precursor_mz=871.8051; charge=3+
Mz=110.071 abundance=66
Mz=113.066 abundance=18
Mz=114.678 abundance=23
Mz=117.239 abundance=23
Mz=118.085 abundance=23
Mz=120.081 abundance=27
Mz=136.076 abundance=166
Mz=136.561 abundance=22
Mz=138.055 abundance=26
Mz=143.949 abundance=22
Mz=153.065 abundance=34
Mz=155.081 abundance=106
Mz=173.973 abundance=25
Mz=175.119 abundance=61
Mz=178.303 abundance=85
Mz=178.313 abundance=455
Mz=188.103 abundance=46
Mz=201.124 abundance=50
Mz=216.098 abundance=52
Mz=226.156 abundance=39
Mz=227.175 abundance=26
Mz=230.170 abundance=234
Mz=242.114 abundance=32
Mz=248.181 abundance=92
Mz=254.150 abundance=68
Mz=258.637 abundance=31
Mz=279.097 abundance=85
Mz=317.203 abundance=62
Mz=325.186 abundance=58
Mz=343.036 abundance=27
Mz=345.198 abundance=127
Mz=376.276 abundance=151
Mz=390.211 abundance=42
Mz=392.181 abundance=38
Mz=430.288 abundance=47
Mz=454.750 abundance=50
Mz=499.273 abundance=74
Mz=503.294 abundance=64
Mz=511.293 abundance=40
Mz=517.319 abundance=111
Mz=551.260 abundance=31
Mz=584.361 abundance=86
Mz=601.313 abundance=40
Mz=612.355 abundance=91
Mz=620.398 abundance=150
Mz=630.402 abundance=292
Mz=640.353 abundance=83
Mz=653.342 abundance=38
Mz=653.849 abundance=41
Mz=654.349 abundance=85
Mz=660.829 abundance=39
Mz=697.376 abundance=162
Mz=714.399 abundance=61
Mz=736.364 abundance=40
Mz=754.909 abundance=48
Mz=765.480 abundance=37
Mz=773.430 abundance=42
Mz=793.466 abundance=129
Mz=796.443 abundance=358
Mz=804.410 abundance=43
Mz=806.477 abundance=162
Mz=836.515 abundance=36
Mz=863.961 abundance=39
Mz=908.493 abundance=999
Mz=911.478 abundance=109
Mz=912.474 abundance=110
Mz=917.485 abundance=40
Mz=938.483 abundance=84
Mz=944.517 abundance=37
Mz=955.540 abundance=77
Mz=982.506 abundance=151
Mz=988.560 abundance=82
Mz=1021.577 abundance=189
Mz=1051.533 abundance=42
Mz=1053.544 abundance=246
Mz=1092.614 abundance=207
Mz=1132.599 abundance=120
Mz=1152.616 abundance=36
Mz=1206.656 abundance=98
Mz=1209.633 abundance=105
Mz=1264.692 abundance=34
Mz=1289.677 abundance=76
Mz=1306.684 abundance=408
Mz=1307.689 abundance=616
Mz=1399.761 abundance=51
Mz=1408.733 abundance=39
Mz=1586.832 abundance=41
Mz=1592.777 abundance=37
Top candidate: [TMT6plex]-SLSLYDIANTPGVAADVGHINTR (confident, 99%)
Mods: a TMT 6/10/11-plex tag on the N-terminus
Elemental formula: C111[13C]4H186N31[15N]O37
Error: +6.6 ppm
Matched intensity: 63%
Measured neutral mass: 2612.393 Da
Order not shown by the fragments: N21-T22
Assignments:
y1: 175.119
y3: 390.211
y4: 503.294
y5: 640.353
y6: 697.376
y7: 796.443
y8: 911.478
y9: 982.506
y10: 1053.544
y11: 1152.616
y12: 1209.633
y13: 1306.684
y13++: 653.849
b1: 317.203
b2: 430.288
b3: 517.319
b4: 630.402
b5: 793.466
b6: 908.493
b7: 1021.577
b8: 1092.614
b9: 1206.656
int PG: 155.081
int NT-CO: 188.103
int LS: 201.124
int NT: 216.098
int PGV: 254.150
int YD: 279.097
int PGVA: 325.186
int LYD: 392.181
H immonium: 110.071
Y immonium: 136.076
whole tag: 230.170
y8 isotope: 912.474
y13 isotope: 1307.689

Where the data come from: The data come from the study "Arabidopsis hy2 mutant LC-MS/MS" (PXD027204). The sample was sourced from Arabidopsis thaliana. Sample conditions: strain: Col-4; material: seedlings; genotype: wild type; medium: half-strength Murashige and Skoog, 1% sucrose, agar; fraction: 5. Protease: trypsin. Peptides were fragmented with HCD and the spectra were recorded on Orbitrap Fusion Lumos.